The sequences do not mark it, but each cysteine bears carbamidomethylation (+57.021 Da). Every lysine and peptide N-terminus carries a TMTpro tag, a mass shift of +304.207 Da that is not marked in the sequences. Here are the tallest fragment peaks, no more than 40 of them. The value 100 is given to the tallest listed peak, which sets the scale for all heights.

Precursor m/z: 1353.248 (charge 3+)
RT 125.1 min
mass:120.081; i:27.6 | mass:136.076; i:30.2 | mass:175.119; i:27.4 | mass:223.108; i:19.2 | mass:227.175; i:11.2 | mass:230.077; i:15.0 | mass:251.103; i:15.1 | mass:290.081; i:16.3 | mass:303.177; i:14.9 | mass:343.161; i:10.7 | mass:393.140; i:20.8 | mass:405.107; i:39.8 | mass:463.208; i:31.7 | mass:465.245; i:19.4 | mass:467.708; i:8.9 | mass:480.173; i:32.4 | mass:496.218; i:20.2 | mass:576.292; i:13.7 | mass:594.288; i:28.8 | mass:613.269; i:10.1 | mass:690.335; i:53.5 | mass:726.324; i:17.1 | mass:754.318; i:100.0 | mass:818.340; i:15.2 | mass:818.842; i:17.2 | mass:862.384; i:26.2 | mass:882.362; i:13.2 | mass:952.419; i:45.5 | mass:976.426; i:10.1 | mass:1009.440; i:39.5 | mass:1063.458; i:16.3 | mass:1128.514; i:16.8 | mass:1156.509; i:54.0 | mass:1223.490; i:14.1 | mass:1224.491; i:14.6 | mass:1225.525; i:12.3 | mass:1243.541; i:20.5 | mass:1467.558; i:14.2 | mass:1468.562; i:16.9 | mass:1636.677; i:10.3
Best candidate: CECPTGFSYNDLLLVCEDIDECSNGDNLCQR
ID confidence: high
Elemental formula: C159[13C]7H258N44[15N]2O62S5
Theoretical neutral mass: 4056.7229 Da
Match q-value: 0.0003
Species: Homo sapiens
Precursor neutral mass: 4056.722 Da
Residues whose order the peaks leave open: P4-T5, Y9-I19, D20-E21, G25-D26
Assignments:
mass:120.081; i:27.6; ann:imm. F | mass:136.076; i:30.2; ann:imm. Y | mass:175.119; i:27.4; ann:y1 | mass:223.108; i:19.2; ann:internal SY-CO | mass:227.175; i:11.2; ann:internal LL | mass:230.077; i:15.0; ann:internal ND | mass:251.103; i:15.1; ann:internal SY | mass:290.081; i:16.3; ann:internal EC | mass:303.177; i:14.9; ann:y2 | mass:343.161; i:10.7; ann:internal NDL | mass:393.140; i:20.8; ann:internal YND | mass:405.107; i:39.8; ann:internal CED | mass:463.208; i:31.7; ann:y3 | mass:465.245; i:19.4; ann:b1 | mass:467.708; i:8.9; ann:n/a | mass:480.173; i:32.4; ann:internal SYND | mass:496.218; i:20.2; ann:n/a | mass:576.292; i:13.7; ann:y4 | mass:594.288; i:28.8; ann:b2 | mass:613.269; i:10.1; ann:n/a | mass:690.335; i:53.5; ann:y5 | mass:726.324; i:17.1; ann:a3 | mass:754.318; i:100.0; ann:b3 | mass:818.340; i:15.2; ann:n/a | mass:818.842; i:17.2; ann:n/a | mass:862.384; i:26.2; ann:y7 | mass:882.362; i:13.2; ann:n/a | mass:952.419; i:45.5; ann:b5 | mass:976.426; i:10.1; ann:y8 | mass:1009.440; i:39.5; ann:b6 | mass:1063.458; i:16.3; ann:y9 | mass:1128.514; i:16.8; ann:a7 | mass:1156.509; i:54.0; ann:b7 | mass:1223.490; i:14.1; ann:y10 | mass:1224.491; i:14.6; ann:y10 isotope | mass:1225.525; i:12.3; ann:b8-H2O | mass:1243.541; i:20.5; ann:b8 | mass:1467.558; i:14.2; ann:y12 | mass:1468.562; i:16.9; ann:y12 isotope | mass:1636.677; i:10.3; ann:n/a

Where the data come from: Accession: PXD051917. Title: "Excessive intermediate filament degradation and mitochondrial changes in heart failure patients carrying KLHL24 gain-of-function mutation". Organism of origin: Homo sapiens. Digest: trypsin. MS instrument: Orbitrap Exploris 480 | fragmentation: HCD.